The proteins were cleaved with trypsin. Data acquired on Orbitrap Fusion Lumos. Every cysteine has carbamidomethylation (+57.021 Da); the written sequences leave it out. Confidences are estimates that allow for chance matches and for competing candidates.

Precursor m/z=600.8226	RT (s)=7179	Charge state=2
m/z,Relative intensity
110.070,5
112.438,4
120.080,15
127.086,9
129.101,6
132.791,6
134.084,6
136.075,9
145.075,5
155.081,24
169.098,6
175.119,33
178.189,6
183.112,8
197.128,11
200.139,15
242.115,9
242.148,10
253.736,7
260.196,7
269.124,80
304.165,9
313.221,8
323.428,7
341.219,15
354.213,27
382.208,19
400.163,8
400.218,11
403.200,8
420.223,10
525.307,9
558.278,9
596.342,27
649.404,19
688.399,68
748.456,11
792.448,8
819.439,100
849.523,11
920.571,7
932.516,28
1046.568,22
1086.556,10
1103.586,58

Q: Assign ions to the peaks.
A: 819.439 (y7), 269.124 (b3), 688.399 (y6), 1103.586 (y10), 175.119 (y1), 932.516 (y8), 354.213 (a4), 155.081 (b2), 1046.568 (y9), 382.208 (b4), 400.218 (y3-NH3), 1086.556 (y10-NH3), 127.086 (a2), 304.165 (y2), 403.200 (int(IMSA))

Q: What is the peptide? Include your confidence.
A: {"PGNIMSALLER": 0.99}

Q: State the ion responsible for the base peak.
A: For m/z 819.439, the assignment is y7: the last 7 residues (MSALLER), charge 1+.

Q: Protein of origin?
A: DGAT1/2-independent enzyme synthesizing storage lipids (TMEM68, Q96MH6), residues 312 to 322.

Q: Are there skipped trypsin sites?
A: Zero missed sites.

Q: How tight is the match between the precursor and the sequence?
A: The error is -2.2 ppm, given a calculated m/z of 600.8239.